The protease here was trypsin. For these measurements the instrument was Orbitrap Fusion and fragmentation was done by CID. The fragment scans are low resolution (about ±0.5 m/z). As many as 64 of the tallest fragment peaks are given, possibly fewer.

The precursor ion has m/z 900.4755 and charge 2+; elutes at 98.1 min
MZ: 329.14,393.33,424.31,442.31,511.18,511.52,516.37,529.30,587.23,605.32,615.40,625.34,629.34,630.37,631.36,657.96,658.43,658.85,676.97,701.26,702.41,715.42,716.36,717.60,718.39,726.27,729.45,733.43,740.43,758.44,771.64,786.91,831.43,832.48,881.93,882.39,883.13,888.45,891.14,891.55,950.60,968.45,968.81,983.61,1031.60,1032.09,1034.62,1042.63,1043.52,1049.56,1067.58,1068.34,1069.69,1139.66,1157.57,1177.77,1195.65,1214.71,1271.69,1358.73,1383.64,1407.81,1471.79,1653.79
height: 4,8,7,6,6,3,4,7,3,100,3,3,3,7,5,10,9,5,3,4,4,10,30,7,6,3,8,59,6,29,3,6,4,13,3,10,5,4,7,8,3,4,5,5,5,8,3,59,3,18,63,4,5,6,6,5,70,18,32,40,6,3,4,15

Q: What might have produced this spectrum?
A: GGITLSGGDPLVQPDFVK
P(correct): 99%

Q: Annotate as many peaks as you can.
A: 393.33 [y3] | 605.32 [y5] | 733.43 [y6] | 832.48 [y7] | 1042.63 [y9] | 1157.57 [y10] | 1214.71 [y11] | 1271.69 [y12] | 1358.73 [y13] | 1471.79 [y14] | 786.91 [y15^2+] | 329.14 [b4] | 442.31 [b5] | 529.30 [b6] | 758.44 [b9] | 968.45 [b11] | 1067.58 [b12] | 1195.65 [b13] | 1407.81 [b15] | 1653.79 [b17] | 715.42 [y6-H2O] | 716.36 [y6-NH3] | 1139.66 [y10-H2O] | 424.31 [b5-H2O] | 625.34 [b8-H2O] | 740.43 [b9-H2O] | 950.60 [b11-H2O] | 1049.56 [b12-H2O] | 1177.77 [b13-H2O] | 615.40 [a8] | 891.55 [p-H2O^2+] | 1043.52 [y9 iso1]

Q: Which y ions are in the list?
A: y3, y5, y6, y7, y9, y10, y11, y12, y13, y14 and y15.

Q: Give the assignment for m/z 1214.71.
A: The ion y11 gives the peak at m/z 1214.71; it corresponds to the last 11 residues (GDPLVQPDFVK), charge 1+.